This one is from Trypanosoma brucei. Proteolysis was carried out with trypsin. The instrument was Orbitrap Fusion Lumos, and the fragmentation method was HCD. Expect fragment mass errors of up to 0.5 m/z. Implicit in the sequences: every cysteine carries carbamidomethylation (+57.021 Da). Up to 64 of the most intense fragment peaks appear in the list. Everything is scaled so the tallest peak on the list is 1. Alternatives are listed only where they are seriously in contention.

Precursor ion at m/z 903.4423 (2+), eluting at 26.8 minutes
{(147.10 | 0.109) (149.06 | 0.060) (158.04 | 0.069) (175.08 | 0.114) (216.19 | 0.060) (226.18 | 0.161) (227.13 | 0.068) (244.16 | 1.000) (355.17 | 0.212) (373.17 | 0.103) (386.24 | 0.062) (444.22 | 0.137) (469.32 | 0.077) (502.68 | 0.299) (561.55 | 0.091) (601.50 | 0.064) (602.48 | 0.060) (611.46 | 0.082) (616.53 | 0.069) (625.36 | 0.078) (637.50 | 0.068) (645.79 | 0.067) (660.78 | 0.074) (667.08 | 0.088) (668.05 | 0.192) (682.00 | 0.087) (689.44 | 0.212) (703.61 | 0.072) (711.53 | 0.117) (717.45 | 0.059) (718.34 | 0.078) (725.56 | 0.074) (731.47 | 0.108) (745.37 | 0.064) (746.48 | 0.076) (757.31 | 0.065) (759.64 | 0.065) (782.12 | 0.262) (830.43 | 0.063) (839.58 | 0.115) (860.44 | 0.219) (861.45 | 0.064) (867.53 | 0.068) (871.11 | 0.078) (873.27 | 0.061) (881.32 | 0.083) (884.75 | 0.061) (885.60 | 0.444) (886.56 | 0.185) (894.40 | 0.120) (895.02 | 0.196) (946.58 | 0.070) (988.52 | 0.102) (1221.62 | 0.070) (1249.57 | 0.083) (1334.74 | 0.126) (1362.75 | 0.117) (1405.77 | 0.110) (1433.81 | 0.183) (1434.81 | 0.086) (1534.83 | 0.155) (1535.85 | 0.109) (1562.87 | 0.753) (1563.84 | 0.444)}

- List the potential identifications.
    TNEERDDKGGFIAEPK - 99%

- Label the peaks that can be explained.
  y2 (244.16), b14 (1562.87), b14 13C (1563.84), b14++ (782.12), b7 (860.44), y3-H2O (355.17), b13 (1433.81), y2-H2O (226.18), a14 (1534.83), y4 (444.22), a12 (1334.74), p-H2O++ (894.40), b12 (1362.75), a13 (1405.77), y1 (147.10), y13++ (731.47), y3 (373.17), b8 (988.52), y12++ (667.08), b12++ (682.00), b13 13C (1434.81), b11 (1249.57), b11++ (625.36), y9 (946.58), a11 (1221.62), b6 (745.37), b7 13C (861.45), b15++ (830.43), b2 (216.19), a6 (717.45)

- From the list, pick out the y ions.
  y1, y2, y3, y4, y9, y12 and y13.